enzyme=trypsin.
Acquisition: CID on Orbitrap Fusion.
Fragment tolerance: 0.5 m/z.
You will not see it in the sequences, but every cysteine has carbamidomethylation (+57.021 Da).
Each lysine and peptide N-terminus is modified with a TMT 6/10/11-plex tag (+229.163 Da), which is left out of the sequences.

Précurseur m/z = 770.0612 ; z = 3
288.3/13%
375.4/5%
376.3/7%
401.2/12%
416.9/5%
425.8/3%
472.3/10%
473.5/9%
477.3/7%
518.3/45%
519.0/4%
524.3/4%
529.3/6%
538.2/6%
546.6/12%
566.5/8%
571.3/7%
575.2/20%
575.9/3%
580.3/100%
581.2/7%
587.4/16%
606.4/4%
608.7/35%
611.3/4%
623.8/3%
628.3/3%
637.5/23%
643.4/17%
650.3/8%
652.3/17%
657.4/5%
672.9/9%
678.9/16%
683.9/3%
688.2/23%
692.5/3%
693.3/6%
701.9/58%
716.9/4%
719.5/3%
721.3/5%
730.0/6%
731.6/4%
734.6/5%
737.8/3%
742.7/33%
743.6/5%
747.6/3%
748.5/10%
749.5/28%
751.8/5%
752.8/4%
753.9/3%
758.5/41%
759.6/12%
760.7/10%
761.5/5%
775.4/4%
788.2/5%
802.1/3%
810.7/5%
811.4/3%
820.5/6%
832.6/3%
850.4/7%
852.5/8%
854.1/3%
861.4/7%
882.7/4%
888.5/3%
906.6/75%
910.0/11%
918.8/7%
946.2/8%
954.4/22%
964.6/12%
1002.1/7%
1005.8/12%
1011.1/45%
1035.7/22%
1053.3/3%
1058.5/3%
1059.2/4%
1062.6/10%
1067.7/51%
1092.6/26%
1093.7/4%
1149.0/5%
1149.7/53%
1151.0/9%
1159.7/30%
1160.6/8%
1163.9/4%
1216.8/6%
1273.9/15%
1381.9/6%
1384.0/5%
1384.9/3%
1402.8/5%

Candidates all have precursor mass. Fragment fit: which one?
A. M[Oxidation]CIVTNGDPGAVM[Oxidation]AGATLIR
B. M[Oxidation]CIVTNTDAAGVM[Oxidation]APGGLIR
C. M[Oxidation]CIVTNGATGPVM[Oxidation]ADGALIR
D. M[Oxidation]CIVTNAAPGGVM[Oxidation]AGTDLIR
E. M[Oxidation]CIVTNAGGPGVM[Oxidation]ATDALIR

Result: E, M[Oxidation]CIVTNAGGPGVM[Oxidation]ATDALIR. Matched b and y ions per candidate: 10 for A, 10 for B, 14 for C, 12 for D and 25 for E.

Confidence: very high, 99%
Matched peaks: {"y2": 288.3, "y4": 472.3, "y5": 587.4, "y8": 906.6, "y9": 1005.8, "y10": 1062.6, "y11": 1159.7, "y11++": 580.3, "y12": 1216.8, "y12++": 608.7, "y13": 1273.9, "y13++": 637.5, "y14++": 672.9, "y15++": 730.0, "b4": 749.5, "b6": 964.6, "b7": 1035.7, "b8": 1092.6, "b9": 1149.7, "b11++": 652.3, "b12": 1402.8, "b12++": 701.9, "b13++": 775.4, "b17++": 954.4, "b18++": 1011.1, "b19++": 1067.7, "b4-H2O": 731.6, "b5-H2O": 832.6, "b11-H2O++": 643.4, "b16-H2O++": 910.0, "b8 isotope": 1093.7, "y11 isotope": 1160.6}